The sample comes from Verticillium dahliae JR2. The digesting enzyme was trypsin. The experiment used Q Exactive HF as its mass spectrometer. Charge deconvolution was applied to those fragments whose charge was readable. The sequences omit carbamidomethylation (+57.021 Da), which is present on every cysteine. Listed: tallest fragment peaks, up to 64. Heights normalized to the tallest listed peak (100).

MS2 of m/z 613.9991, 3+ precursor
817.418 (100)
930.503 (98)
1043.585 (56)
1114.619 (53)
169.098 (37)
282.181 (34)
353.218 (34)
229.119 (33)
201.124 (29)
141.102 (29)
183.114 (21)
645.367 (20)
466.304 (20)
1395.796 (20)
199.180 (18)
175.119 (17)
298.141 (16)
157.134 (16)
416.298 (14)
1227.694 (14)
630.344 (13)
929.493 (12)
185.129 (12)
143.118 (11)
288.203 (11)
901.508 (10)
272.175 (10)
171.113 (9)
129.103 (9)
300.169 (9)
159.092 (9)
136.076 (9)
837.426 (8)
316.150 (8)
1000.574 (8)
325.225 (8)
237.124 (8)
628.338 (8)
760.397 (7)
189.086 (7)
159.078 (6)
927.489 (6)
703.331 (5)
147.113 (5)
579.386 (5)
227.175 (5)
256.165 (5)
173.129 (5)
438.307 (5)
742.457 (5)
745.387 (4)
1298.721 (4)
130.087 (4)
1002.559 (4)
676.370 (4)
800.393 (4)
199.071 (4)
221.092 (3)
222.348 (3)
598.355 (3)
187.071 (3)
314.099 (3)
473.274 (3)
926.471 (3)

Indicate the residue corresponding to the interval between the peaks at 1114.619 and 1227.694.
Observed difference: 113.075. Matching residue: leucine or isoleucine (L/I). Residue mass: 113.084.

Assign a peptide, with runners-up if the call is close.
- LDSEPALALLGDNDKLR 99%

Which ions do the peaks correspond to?
175.119: y1 | 288.203: y2 | 416.298: y3 | 645.367: y5 | 760.397: y6 | 817.418: y7 | 930.503: y8 | 1043.585: y9 | 1114.619: y10 | 1227.694: y11 | 1395.796: y13 | 229.119: b2 | 316.150: b3 | 628.338: y5-NH3 | 800.393: y7-NH3 | 298.141: b3-H2O | 201.124: a2 | 141.102: int. PA-CO | 143.118: int. LG-CO | 157.134: int. AL-CO | 169.098: int. PA | 171.113: int. LG | 185.129: int. AL | 199.180: int. LL-CO | 227.175: int. LL | 256.165: int. ALA | 282.181: int. PAL | 353.218: int. PALA | 466.304: int. PALAL | 579.386: int. PALALL

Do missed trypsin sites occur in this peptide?
The sequence shows 1: after K15.